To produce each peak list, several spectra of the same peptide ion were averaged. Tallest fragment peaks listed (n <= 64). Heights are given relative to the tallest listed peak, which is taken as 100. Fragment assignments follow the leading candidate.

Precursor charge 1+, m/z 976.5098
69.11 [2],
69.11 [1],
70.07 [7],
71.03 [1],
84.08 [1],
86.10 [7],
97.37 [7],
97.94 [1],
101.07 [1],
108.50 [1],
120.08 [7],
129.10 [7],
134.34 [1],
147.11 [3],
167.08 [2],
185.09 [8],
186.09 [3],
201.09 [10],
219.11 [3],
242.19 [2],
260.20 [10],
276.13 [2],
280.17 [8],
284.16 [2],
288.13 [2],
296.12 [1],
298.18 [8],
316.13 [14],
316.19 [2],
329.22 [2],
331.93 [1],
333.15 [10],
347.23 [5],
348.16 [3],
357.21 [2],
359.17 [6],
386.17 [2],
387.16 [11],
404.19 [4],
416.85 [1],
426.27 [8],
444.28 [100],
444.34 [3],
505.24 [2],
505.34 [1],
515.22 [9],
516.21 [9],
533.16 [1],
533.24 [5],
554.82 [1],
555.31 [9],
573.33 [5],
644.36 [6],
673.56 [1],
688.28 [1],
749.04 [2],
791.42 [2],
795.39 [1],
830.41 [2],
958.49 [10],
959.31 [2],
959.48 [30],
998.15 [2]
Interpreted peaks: 147.11 -> y1 +K; 260.20 -> y2 +L; 347.23 -> y3 +S; 444.28 -> y4 +P; 573.33 -> y5 +E; 644.36 -> y6 +A; 186.09 -> b2 +QG; 333.15 -> b3 +F; 404.19 -> b4 +A; 533.24 -> b5 +E; 830.41 -> b8 +PSL; 129.10 -> y1-H2O; 242.19 -> y2-H2O; 329.22 -> y3-H2O; 426.27 -> y4-H2O; 555.31 -> y5-H2O; 387.16 -> b4-NH3; 515.22 -> b5-H2O; 516.21 -> b5-NH3; 101.07 -> a1; 505.24 -> a5; 959.48 -> p-NH3; 167.08 -> int. PS-H2O; 185.09 -> int. PS; 201.09 -> int. AE; 219.11 -> int. FA; 276.13 -> int. GFA; 280.17 -> int. PSL-H2O; 298.18 -> int. PSL; 348.16 -> int. FAE; 70.07 -> immonium P; 84.08 -> immonium K-NH3; 86.10 -> immonium L/I; 120.08 -> immonium F
Candidate: QGFAEPSLK [firm, 99%]
PTMs: none | Formula: C44H69N11O14 | Monoisotopic mass: 975.5025 Da | Explained intensity: 80% | Bonds covered: 7 of 8 | Species: Escherichia coli | Stretches of unproven order: Q1-G2

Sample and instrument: The sample is from Escherichia coli. Fragmentation type: HCD.